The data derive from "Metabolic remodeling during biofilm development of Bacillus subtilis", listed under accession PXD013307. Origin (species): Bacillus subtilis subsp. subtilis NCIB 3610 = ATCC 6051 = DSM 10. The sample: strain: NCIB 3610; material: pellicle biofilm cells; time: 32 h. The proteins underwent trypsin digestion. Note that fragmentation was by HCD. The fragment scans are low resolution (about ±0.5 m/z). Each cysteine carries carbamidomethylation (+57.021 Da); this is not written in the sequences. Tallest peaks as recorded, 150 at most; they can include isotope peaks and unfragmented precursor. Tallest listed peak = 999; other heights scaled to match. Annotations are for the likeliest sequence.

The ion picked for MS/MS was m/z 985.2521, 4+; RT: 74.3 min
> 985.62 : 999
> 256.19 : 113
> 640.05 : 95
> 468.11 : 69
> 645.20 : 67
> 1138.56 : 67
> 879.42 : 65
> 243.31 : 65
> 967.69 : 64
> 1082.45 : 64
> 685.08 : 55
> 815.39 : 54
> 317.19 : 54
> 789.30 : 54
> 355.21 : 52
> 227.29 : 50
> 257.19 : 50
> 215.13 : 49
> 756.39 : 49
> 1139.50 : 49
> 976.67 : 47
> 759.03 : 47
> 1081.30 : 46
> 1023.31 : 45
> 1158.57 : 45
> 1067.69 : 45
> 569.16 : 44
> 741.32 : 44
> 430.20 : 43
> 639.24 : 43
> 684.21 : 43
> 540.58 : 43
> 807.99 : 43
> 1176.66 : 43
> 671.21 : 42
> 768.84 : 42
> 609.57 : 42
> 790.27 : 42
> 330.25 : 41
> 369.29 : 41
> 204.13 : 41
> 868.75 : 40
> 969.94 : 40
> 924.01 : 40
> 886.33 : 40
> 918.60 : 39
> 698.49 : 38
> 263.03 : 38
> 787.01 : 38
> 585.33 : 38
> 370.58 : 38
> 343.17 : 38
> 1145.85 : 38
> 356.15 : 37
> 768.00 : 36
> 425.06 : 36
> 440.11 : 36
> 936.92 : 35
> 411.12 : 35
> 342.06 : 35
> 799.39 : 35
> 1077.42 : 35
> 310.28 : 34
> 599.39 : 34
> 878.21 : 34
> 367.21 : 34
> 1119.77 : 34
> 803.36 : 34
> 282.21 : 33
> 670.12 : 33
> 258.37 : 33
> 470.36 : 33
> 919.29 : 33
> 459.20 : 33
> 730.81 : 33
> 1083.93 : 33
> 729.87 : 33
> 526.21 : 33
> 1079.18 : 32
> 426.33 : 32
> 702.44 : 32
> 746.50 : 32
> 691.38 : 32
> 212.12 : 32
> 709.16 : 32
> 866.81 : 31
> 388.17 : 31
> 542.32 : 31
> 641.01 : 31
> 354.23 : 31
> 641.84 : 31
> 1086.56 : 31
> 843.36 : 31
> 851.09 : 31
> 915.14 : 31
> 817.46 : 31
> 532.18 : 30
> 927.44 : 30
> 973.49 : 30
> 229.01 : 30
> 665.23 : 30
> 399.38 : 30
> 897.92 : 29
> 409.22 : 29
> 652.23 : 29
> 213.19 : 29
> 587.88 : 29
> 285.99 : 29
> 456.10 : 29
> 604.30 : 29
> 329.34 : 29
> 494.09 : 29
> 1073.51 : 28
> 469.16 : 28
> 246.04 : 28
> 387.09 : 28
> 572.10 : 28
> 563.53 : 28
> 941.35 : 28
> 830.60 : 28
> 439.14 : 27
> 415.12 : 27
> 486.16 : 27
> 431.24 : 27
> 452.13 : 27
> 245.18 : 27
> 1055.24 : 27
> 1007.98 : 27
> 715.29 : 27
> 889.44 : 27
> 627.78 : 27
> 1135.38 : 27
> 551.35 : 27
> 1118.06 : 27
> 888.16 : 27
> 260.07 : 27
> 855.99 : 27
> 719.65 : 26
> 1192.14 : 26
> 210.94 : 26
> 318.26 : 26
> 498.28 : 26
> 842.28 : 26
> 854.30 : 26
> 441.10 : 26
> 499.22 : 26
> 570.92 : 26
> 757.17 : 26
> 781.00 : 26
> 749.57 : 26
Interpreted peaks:
m/z 256.19: b3
m/z 1138.56: y10
m/z 317.19: y3
m/z 789.30: y7
m/z 355.21: b4
m/z 1139.50: y10 M+1
m/z 430.20: y4
m/z 204.13: y2
m/z 918.60: y8
m/z 542.32: y5-NH3
m/z 551.35: b6-H2O
Interpretation: VGVVITDPALEDNPIVYVNQGFVQMTGYETEEILGK
Probability: 90%
Mods: none
Elemental formula: C177H277N41O58S
Monoisotopic mass: 3936.9707 Da
Intensity explained: 9%
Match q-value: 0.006
Protein match: Blue-light photoreceptor (pfyP, O34627)